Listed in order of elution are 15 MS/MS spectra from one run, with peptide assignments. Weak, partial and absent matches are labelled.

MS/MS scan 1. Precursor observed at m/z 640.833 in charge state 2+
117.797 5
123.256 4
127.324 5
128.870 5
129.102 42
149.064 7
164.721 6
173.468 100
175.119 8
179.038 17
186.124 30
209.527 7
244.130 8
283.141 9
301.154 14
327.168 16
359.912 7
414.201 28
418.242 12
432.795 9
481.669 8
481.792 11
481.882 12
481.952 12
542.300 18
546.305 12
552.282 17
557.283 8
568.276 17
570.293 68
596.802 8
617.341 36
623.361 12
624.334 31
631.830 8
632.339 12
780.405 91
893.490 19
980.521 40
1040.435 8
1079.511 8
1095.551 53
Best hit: GKDSLYAQGK[+58.0055]R
Match probability: 75%
Fragment ions: y1 (175.119); b2 (186.124); b3-H2O (283.141); b3 (301.154); y3 (418.242); y4 (546.305); y5 (617.341); prec-H2O++ (631.830); y6 (780.405); y7 (893.490); y8 (980.521); y9 (1095.551)

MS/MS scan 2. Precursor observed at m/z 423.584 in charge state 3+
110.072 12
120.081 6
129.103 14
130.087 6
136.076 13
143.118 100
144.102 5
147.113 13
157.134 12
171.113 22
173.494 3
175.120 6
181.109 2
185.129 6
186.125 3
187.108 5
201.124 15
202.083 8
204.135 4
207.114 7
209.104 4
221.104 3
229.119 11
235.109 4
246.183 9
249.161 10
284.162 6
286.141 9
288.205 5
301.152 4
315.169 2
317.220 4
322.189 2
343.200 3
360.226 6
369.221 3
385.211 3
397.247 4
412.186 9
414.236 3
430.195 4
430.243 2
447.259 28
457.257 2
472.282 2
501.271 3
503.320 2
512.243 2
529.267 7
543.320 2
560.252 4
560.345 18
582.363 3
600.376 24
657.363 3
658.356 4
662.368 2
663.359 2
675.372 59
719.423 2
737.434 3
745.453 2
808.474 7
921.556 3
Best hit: LAYIAHPK[+58.0055]LGK
Match probability: 75%
Fragment ions: immonium H (110.072); y1-H2O (129.103); y1-NH3 (130.087); immonium Y (136.076); y1 (147.113); a2 (157.134); b2 (185.129); y2-H2O (186.125); y2-NH3 (187.108); y2 (204.135); y3 (317.220); int(IAH) (322.189); y6++ (369.221); int(PK[+58.0055]L) (397.247); y4 (503.320); y5 (600.376); y6 (737.434); y7 (808.474); y8 (921.556)

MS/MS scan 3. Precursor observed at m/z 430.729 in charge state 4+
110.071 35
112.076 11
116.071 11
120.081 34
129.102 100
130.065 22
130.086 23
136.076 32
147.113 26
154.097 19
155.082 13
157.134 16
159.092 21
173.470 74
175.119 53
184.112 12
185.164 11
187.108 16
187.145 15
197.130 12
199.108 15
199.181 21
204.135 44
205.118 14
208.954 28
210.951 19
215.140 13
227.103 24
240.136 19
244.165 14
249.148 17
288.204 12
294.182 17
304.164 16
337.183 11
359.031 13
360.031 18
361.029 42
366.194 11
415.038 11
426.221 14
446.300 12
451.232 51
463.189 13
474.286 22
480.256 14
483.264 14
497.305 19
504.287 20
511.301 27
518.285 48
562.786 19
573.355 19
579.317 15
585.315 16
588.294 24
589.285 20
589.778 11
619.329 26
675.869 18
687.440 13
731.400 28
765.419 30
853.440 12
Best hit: QAST[-18.0106]LIDRPAPHFER
Match probability: 45%
Lower-ranked matches: QAS[-18.0106]TLIDRPAPHFER 40%
Fragment ions (top candidate): immonium H (110.071); immonium F (120.081); y1 (175.119); y2 (304.164); y8+++ (337.183); prec-H2O++++ (426.221); y3 (451.232); b5 (483.264); b10++ (518.285); y9++ (562.786); b6-NH3 (579.317); y4 (588.294); y10++ (619.329); y11++ (675.869); y7 (853.440)

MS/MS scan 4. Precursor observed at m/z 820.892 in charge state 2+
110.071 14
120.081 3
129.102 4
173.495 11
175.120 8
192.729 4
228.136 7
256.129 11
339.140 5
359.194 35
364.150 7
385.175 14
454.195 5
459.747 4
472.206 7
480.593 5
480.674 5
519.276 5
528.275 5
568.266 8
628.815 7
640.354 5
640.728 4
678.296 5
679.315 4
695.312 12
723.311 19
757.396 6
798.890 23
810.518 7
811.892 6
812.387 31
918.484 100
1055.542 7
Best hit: [+27.9949]-NLESNHPGQTGGFVR
Match probability: 35%
Fragment ions: immonium H (110.071); immonium F (120.081); y1 (175.120); a2 (228.136); b2 (256.129); b3 (385.175); b4-H2O (454.195); y9++ (459.747); b4 (472.206); y10-H2O++ (519.276); y10++ (528.275); y12++ (628.815); a6 (695.312); b6 (723.311); prec-H2O++ (811.892); prec-NH3++ (812.387); y9 (918.484); y10 (1055.542)

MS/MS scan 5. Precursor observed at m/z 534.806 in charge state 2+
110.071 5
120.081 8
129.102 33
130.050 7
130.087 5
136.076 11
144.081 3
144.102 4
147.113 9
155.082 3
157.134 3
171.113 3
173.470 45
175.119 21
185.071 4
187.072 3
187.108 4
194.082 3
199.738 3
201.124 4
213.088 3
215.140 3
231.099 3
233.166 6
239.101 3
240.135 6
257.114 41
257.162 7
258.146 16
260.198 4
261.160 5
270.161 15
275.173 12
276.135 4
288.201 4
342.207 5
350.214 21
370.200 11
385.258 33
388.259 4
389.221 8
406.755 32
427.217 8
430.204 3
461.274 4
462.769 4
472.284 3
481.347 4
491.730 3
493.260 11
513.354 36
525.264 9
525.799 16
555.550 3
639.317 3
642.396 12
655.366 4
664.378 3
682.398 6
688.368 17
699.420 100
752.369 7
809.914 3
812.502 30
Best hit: [+27.9949]-VELGEKPLR
Match probability: 85%
Order taken from the database: V1-E2
Fragment ions: int(LG) (171.113); y1 (175.119); int(GE) (187.072); b2-H2O (239.101); int(EK-H2O) (240.135); b2 (257.114); int(EK) (258.146); y2 (288.201); a3 (342.207); y6++ (350.214); b3 (370.200); y3 (385.258); y7++ (406.755); b4 (427.217); y8-NH3++ (462.769); y4 (513.354); prec-H2O++ (525.799); y5 (642.396); y6-NH3 (682.398); y6 (699.420); y7 (812.502)

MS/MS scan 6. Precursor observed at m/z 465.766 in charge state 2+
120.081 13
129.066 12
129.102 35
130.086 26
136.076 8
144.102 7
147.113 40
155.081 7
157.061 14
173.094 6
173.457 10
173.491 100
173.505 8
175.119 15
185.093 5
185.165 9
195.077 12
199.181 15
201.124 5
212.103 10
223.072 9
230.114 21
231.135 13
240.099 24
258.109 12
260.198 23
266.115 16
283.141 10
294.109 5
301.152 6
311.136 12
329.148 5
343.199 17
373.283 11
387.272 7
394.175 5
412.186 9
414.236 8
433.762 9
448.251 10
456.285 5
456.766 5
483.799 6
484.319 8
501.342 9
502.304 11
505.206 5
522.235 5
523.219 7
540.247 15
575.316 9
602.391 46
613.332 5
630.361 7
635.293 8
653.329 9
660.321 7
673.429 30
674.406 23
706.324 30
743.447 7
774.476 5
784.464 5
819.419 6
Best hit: [+27.9949]-QTATQLLK
Match probability: 90%
Order taken from the database: none
Fragment ions: a1 (129.066); y1-H2O (129.102); y1-NH3 (130.086); y1 (147.113); b1 (157.061); a2 (230.114); b2-H2O (240.099); b2 (258.109); y2 (260.198); a3 (301.152); b3-H2O (311.136); b3 (329.148); int(TQL) (343.199); y3 (373.283); b4-H2O (412.186); int(ATQL) (414.236); int(TQLL) (456.285); prec-H2O++ (456.766); y4-NH3 (484.319); y4 (501.342); b5-H2O (540.247); y5 (602.391); b6-H2O (653.329); y6 (673.429); y7 (774.476)

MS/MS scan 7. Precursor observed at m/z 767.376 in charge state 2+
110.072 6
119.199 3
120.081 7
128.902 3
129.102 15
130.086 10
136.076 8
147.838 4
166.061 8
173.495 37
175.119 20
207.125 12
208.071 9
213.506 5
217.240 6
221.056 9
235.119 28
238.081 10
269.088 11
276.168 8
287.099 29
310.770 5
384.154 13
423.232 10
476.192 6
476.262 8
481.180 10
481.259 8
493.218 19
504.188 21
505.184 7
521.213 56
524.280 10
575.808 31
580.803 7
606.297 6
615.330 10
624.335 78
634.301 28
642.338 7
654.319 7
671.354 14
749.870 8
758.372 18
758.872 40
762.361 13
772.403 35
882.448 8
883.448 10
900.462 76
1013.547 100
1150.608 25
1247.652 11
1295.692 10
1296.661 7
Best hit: [+27.9949]-GSNPHLQTFTFTR
Match probability: 85%
Order taken from the database: G1-N3
Fragment ions: immonium H (110.072); immonium F (120.081); y1 (175.119); int(PH-CO) (207.125); int(PH) (235.119); b3-H2O (269.088); y2 (276.168); b3 (287.099); b4 (384.154); y3 (423.232); int(PHLQ) (476.262); a5 (493.218); b5-NH3 (504.188); b5 (521.213); y4 (524.280); y9++ (575.808); y10-H2O++ (615.330); y10++ (624.335); b6 (634.301); y5-NH3 (654.319); y5 (671.354); prec-H2O++ (758.372); prec-NH3++ (758.872); b7 (762.361); y6 (772.403); y7-H2O (882.448); y7-NH3 (883.448); y7 (900.462); y8 (1013.547); y9 (1150.608); y10 (1247.652)

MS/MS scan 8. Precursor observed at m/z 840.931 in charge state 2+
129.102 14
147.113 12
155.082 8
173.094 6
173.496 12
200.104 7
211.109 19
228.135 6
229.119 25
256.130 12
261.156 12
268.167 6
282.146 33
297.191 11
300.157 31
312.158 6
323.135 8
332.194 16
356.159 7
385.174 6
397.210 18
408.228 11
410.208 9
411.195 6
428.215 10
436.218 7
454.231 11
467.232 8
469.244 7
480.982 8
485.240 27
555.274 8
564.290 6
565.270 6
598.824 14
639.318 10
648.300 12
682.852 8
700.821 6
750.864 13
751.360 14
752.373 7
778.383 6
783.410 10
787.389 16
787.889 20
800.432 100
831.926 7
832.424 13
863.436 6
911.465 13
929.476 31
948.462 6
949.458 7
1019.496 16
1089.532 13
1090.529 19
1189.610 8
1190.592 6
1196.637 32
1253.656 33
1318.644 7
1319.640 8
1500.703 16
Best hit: [+27.9949]-VTAQGPGLEPSGNIANK
Match probability: 60%
Lower-ranked matches: VT[+27.9949]AQGPGLEPSGNIANK 20%
Fragment ions (top candidate): y1-H2O (129.102); y1 (147.113); int(GP) (155.082); int(TA) (173.094); int(AQ) (200.104); b2-H2O (211.109); int(NI) (228.135); b2 (229.119); y2 (261.156); int(PGL) (268.167); b3-H2O (282.146); b3 (300.157); y3 (332.194); int(PSGN) (356.159); int(PGLE) (397.210); b4-H2O (410.208); b4-NH3 (411.195); b4 (428.215); b5-H2O (467.232); int(PSGNI) (469.244); b5 (485.240); b6-H2O (564.290); b6-NH3 (565.270); y12++ (598.824); b7 (639.318); y14-NH3++ (682.852); y8-NH3 (783.410); y8 (800.432); prec-H2O++ (831.926); prec-NH3++ (832.424); b9-H2O (863.436); y9-H2O (911.465); y9 (929.476); y12 (1196.637); y13 (1253.656)

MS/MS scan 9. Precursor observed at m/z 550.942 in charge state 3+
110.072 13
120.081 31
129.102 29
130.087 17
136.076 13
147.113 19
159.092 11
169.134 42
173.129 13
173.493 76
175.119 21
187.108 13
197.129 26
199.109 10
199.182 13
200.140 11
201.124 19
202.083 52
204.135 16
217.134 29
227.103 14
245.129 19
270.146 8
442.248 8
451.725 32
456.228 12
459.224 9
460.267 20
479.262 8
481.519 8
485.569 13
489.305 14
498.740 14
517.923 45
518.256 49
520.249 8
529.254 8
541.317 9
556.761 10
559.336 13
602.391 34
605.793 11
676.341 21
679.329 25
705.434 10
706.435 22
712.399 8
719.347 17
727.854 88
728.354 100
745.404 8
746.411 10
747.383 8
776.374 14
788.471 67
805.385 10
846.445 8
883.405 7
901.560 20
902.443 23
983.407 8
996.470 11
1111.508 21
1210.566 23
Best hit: VPPFVDLNVNSNEGK plus a sodium ion in place of a proton (+21.982 Da), site not determined
Match probability: 90%
Fragment ions: immonium F (120.081); y1-H2O (129.102); y1-NH3 (130.087); y1 (147.113); a2 (169.134); y2-NH3 (187.108); b2 (197.129); y2 (204.135); int(PFVD) (459.224); y13+++ (485.569); y9++ (498.740); y14+++ (517.923); y14+++ isotope (518.256); y11++ (605.793); y12++ (679.329); y13-NH3++ (719.347); y13++ (727.854); y13++ isotope (728.354); y14++ (776.374); y8 (883.405); y9 (996.470); y10 (1111.508); y11 (1210.566)

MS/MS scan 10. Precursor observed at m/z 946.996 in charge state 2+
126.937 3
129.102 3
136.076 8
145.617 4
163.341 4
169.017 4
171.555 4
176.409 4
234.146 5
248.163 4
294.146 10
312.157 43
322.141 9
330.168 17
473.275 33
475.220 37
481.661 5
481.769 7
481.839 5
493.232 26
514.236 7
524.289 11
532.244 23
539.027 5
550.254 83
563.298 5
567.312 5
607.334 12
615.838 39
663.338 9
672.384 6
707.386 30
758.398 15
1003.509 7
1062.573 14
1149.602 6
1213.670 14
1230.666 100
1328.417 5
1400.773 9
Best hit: [+27.9949]-ISTYGLPAGGIQPHPQTK
Match probability: 90%
Order taken from the database: I1-T3, G9-Q12, P13-H14, P15-Q16, T17-K18
Fragment ions: y1-H2O (129.102); immonium Y (136.076); y2 (248.163); b3-H2O (312.157); int(TYG) (322.141); b3 (330.168); y4 (473.275); b4-H2O (475.220); b4 (493.232); int(PAGGIQ) (524.289); b5-H2O (532.244); b5 (550.254); y11++ (567.312); y12++ (615.838); b6 (663.338); y13++ (672.384); y6 (707.386); y10 (1062.573); y12 (1230.666); y14 (1400.773)

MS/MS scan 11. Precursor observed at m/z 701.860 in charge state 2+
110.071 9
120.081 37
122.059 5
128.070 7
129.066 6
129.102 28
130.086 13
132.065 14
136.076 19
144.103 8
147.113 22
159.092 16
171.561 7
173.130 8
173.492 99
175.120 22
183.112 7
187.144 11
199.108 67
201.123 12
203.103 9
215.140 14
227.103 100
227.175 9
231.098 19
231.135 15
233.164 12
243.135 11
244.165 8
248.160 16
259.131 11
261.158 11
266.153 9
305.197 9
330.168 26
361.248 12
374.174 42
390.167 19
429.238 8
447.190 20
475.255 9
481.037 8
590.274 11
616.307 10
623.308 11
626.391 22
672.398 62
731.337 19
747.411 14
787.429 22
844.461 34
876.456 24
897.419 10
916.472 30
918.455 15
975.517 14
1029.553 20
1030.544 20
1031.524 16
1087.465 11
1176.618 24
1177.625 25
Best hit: PEFLEDPS[+27.9949]VLTK
Match probability: 85%
Order taken from the database: P1-E2, P7-V9
Fragment ions: immonium F (120.081); y1-H2O (129.102); y1-NH3 (130.086); y1 (147.113); int(LT-CO) (187.144); a2 (199.108); int(LT) (215.140); b2 (227.103); y2-NH3 (231.135); int(LE) (243.135); y2 (248.160); y3 (361.248); b3 (374.174); int(S[+27.9949]VLT) (429.238); b5 (616.307); y6 (672.398); b6 (731.337); y7 (787.429); y8 (916.472); y9 (1029.553); y10 (1176.618); y10 isotope (1177.625)

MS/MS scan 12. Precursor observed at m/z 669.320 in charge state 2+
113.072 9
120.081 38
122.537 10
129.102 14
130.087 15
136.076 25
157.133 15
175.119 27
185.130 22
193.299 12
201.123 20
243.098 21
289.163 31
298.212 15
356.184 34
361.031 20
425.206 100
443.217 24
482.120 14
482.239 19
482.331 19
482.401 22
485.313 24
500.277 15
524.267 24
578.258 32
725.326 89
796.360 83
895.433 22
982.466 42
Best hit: [+27.9949]-DVLSVAFSSDNR
Match probability: 90%
Order taken from the database: D1-V2, S8-D10
Fragment ions: immonium F (120.081); y1 (175.119); int(LS) (201.123); b2 (243.098); y2 (289.163); b3 (356.184); b4-H2O (425.206); b4 (443.217); y5 (578.258); y6 (725.326); y7 (796.360); y8 (895.433); y9 (982.466)

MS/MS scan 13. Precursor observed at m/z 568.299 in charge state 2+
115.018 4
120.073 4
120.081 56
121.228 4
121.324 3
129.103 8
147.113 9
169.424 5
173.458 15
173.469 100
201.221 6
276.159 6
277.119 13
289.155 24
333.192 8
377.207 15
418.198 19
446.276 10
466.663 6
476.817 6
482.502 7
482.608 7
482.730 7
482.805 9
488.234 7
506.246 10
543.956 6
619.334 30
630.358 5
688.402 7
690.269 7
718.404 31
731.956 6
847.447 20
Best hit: [+27.9949]-LFEVIETEK
Match probability: 85%
Order taken from the database: L1-F2
Fragment ions: immonium F (120.081); y1-H2O (129.103); y1 (147.113); y2 (276.159); int(FE) (277.119); b2 (289.155); y3 (377.207); b3 (418.198); y4-H2O (488.234); y4 (506.246); y5 (619.334); b5 (630.358); y6 (718.404); y7 (847.447)

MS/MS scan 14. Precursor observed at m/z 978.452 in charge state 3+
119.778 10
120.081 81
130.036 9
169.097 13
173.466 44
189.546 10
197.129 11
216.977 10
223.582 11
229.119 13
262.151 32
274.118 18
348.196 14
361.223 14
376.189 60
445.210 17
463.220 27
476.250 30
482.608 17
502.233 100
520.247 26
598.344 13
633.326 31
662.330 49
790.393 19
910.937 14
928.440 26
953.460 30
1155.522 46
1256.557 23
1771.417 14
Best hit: [+27.9949]-SIFSGIGSTAEPVSQSTTSDYQWDVSR
Match probability: 90%
Order taken from the database: S1-I2, G7-E11, P12-T17, S19-D20, S26-R27
Fragment ions: immonium F (120.081); int(PV) (197.129); b2 (229.119); y2 (262.151); a3 (348.196); y3 (361.223); b3 (376.189); b4-H2O (445.210); b4 (463.220); y4 (476.250); b5-H2O (502.233); b5 (520.247); b6 (633.326); y5 (662.330); y6 (790.393); y16++ (928.440); y7 (953.460); y9 (1155.522); y10 (1256.557)

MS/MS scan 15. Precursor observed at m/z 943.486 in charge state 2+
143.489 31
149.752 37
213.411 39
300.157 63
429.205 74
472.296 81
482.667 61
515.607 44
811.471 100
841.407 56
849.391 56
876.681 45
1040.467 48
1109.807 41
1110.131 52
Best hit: [+27.9949]-SLAEANNLSFPLEPLSR
Match probability: 40%
Fragment ions: b3 (300.157); b4 (429.205); y4 (472.296); y7 (811.471); b8 (841.407)

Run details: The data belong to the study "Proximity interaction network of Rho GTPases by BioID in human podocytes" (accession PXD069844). Origin (species): Homo sapiens. BioID proximity labelling in immortalized human podocytes with BirA-tagged RhoA, Rac1 and Cdc42 baits. Baits cover wild-type, nucleotide-free and constitutively active forms to map interactors of each nucleotide state. Recorded for this sample: material: immortalized podocytes, streptavidin pulldown; treatment: BioID bait Cdc42; genotype: wild type. Digestion protease: trypsin. Tandem mass spectra were obtained on Orbitrap Fusion.